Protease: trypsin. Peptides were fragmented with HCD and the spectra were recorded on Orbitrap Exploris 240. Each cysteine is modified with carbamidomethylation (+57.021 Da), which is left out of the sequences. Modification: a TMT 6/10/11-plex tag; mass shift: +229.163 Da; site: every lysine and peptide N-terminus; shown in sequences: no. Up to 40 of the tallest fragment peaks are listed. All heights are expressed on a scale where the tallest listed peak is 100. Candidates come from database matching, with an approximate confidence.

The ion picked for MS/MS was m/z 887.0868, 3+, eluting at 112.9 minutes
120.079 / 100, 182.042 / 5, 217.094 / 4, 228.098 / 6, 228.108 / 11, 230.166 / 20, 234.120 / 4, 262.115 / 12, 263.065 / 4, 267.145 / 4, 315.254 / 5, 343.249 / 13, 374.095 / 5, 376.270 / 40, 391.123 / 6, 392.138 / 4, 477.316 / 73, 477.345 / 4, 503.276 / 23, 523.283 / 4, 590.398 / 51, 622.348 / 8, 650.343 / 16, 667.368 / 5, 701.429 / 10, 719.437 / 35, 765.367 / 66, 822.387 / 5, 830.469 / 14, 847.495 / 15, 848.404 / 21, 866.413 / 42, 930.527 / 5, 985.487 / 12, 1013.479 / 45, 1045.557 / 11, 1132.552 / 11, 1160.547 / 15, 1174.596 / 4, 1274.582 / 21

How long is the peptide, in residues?
The peptide has 17 residues.

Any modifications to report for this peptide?
Yes. The peptide carries the following: deamidation on N4 and oxidation on M12.

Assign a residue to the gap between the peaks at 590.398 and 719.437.
Subtraction gives 129.039, which matches the residue mass of glutamate (E) (129.043).

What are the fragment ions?
m/z 376.270: y1 +K
m/z 477.316: y2 +T
m/z 590.398: y3 +I
m/z 719.437: y4 +E
m/z 847.495: y5 +Q
m/z 343.249: b1 +L
m/z 503.276: b2 +C
m/z 650.343: b3 +F
m/z 765.367: b4 +N(+0.98)
m/z 866.413: b5 +T
m/z 1013.479: b6 +F
m/z 1160.547: b7 +F
m/z 1274.582: b8 +N
m/z 701.429: y4-H2O
m/z 830.469: y5-NH3
m/z 930.527: y6-CH4SO
m/z 1045.557: y7-CH4SO
m/z 1174.596: y8-CH4SO
m/z 848.404: b5-H2O
m/z 315.254: a1
m/z 622.348: a3
m/z 985.487: a6
m/z 1132.552: a7
m/z 234.120: internal FN-CO
m/z 262.115: internal FN
m/z 263.065: internal DM(+15.99)
m/z 391.123: internal DM(+15.99)Q
m/z 392.138: internal FED
m/z 120.079: imm. F
m/z 230.166: cleaved tag

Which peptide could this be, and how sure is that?
LCFN(+0.98)TFFNFEDM(+15.99)QEITK - secure, 99%

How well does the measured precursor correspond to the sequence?
m/z (calc) = 887.0990; error = -13.7 ppm.

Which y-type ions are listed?
y1, y2, y3, y4 and y5.

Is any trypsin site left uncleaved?
Count: 0.

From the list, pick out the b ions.
b1, b2, b3, b4, b5, b6, b7 and b8.